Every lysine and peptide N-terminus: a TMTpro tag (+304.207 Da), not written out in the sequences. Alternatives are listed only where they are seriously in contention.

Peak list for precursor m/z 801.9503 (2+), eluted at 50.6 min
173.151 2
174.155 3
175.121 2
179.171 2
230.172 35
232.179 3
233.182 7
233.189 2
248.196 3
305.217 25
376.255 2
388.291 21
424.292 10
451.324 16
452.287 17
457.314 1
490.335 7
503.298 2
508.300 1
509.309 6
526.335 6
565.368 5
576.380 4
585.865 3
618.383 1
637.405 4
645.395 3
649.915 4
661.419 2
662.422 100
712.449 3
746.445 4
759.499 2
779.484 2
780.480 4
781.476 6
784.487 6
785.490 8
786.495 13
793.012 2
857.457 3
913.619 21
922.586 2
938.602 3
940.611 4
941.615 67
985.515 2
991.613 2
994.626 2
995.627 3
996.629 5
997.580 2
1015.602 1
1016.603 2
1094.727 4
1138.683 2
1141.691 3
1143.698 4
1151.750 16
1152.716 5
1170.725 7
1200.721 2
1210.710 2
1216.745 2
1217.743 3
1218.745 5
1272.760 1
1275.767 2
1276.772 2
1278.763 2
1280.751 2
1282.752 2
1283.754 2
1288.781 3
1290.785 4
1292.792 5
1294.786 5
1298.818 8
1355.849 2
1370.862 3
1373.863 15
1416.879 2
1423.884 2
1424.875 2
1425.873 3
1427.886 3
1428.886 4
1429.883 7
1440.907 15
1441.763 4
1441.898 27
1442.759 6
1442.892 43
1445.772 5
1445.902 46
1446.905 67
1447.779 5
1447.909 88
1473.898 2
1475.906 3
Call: ALEQPQEISQR - strong
Modified residues: only the fixed ones | Molecular formula: C62[13C]7H116N18[15N]2O23 | Theoretical neutral mass: 1601.8698 Da | Mass error: +10.1 ppm | Bonds covered: 5 of 10 | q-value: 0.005 | Protein: Potassium channel subfamily K member 2 (Kcnk2, P97438) | Location: 82-92 | Organism: Mus musculus | Neutral mass: 1601.886 Da
Peak labels:
y1: 175.121
intact tag: 305.217
b1: 376.255
y4: 503.298
b3: 618.383
b4: 746.445
y7: 857.457
y8: 985.515

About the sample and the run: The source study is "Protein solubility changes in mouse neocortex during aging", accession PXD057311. Organism(s): Mus musculus. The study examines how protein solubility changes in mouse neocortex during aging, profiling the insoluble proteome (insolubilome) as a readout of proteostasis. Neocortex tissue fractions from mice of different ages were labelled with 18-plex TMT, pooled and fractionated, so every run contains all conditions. Sample conditions: run type: fraction series; material: neocortex; fraction: basic pH fraction 42. Proteins were digested with trypsin. Instrument = Orbitrap Exploris 480; fragmentation = HCD.